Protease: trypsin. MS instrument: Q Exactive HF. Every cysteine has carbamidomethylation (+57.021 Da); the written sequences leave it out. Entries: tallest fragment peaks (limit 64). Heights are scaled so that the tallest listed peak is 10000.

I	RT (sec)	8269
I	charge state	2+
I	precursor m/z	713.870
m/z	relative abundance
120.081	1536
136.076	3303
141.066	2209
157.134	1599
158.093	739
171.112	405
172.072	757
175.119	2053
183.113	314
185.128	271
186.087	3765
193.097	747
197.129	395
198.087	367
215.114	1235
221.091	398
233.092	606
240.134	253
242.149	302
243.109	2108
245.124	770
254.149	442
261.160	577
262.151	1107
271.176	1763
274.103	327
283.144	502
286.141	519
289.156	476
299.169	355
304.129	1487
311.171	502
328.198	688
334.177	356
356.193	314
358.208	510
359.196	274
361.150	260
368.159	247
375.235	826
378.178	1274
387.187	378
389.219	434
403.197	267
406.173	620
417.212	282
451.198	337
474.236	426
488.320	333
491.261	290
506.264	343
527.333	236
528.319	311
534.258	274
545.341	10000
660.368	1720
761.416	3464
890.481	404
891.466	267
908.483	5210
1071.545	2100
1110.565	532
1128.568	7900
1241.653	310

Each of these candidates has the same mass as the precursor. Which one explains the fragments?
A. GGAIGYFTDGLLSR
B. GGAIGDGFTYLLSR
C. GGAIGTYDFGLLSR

A, GGAIGYFTDGLLSR.

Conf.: high, 99%
Peaks accounted for:
y5+	545.341
y10+	1128.568
y8+	908.483
b3+	186.087
y7+	761.416
imm(Y)	136.076
y9+	1071.545
y1+	175.119
a4+	271.176
y6+	660.368
int AI-CO	157.134
imm(F)	120.081
y2+	262.151
y3+	375.235
y2-NH3+	245.124
int GY-CO	193.097
a3+	158.093
a5+	328.198
y10-H2O+	1110.565
int DGL	286.141
y3-NH3+	358.208
int IG	171.112
y8-H2O+	890.481
int GY	221.091
int TDGL	387.187
int IGY	334.177
b4+	299.169
y4+	488.320
int TDG	274.103
b5+	356.193
y5-NH3+	528.319
y11+	1241.653
int GAI	242.149
int AI	185.128
y8-NH3+	891.466
int GYF	368.159
y5-H2O+	527.333